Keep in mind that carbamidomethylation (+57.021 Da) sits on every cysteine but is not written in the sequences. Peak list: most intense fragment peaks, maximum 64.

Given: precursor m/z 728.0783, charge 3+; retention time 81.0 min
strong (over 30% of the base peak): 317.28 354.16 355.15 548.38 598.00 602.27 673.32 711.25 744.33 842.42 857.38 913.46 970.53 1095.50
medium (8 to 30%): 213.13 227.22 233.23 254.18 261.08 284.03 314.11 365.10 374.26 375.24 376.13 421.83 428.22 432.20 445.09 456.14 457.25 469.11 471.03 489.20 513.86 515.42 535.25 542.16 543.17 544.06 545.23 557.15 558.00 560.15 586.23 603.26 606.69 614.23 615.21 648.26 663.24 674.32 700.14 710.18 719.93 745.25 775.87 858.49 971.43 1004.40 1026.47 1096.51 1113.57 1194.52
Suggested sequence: DPAANPYLALSVLLAAGLDGIK (confidence 99%)
Monoisotopic mass: 2181.2045 Da
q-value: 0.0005
Source protein: Glutamine synthetase (glnA, P12425)
Residues: 338-359
Taxon: Bacillus subtilis
Observed mass: 2181.213 Da
Specificity: one end was not made by the enzyme
Annotated peaks:
  317.28 y3
  432.20 y4
  545.23 y5
  602.27 y6
  673.32 y7
  744.33 y8
  970.53 y10
  535.25 y11++
  213.13 b2
  284.03 b3
  355.15 b4
  469.11 b5
  842.42 b8
  913.46 b9
  1026.47 b10
  1113.57 b11
  557.15 b11++
  606.69 b12++
  663.24 b13++
  719.93 b14++
  1095.50 b11-H2O
  548.38 b11-H2O++
  1194.52 b12-H2O
  598.00 b12-H2O++
  857.38 y9 or y17++
  603.26 y6 isotope
  674.32 y7 isotope
  745.25 y8 isotope
  971.43 y10 isotope
  1096.51 b11-H2O isotope

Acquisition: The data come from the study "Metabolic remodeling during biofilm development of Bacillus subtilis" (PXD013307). Sample origin: Bacillus subtilis subsp. subtilis NCIB 3610 = ATCC 6051 = DSM 10. Sample conditions: strain: NCIB 3610; material: pellicle biofilm cells; time: 32 h. The proteins had been digested by trypsin. How were the ions fragmented? By HCD. Fragment masses are of low resolution, good to about 0.5 m/z.